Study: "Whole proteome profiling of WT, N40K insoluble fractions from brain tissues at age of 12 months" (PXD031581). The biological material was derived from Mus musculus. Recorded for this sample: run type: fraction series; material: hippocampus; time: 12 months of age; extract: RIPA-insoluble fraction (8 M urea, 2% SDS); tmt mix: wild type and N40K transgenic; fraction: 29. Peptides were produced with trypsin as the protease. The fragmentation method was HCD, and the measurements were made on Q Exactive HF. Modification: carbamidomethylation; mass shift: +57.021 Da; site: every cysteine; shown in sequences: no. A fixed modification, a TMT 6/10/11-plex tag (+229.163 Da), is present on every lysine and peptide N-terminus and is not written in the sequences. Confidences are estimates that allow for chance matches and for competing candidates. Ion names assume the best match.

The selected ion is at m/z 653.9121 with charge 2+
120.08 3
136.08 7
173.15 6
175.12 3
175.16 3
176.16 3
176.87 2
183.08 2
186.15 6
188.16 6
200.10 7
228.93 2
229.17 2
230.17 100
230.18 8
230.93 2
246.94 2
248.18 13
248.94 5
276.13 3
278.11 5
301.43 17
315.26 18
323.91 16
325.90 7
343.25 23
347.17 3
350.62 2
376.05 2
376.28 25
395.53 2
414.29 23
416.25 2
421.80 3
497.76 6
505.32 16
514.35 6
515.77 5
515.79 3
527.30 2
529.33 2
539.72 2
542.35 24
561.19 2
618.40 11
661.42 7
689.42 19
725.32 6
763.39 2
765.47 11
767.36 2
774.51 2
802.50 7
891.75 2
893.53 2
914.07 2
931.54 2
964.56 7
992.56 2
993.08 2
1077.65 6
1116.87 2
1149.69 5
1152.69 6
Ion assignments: 376.28 -> y1, 505.32 -> y2, 618.40 -> y3, 765.47 -> y4, 893.53 -> y5, 964.56 -> y6, 343.25 -> b1, 414.29 -> b2, 542.35 -> b3, 689.42 -> b4, 802.50 -> b5, 931.54 -> b6, 315.26 -> a1, 514.35 -> a3, 661.42 -> a4, 774.51 -> a5, 347.17 -> int. AQF, 120.08 -> immonium F, 230.17 -> cleaved tag
Match: LAQFIEK (prob. 99%)
Calculated mass: 1305.8062 Da
Explained intensity: 62%
Bonds covered: 6 of 6
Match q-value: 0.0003
Source protein: Pterin-4-alpha-carbinolamine dehydratase 2 (Pcbd2, Q9CZL5)
Position in protein: 125-131
Taxon: Mus musculus
Stretches of unproven order: none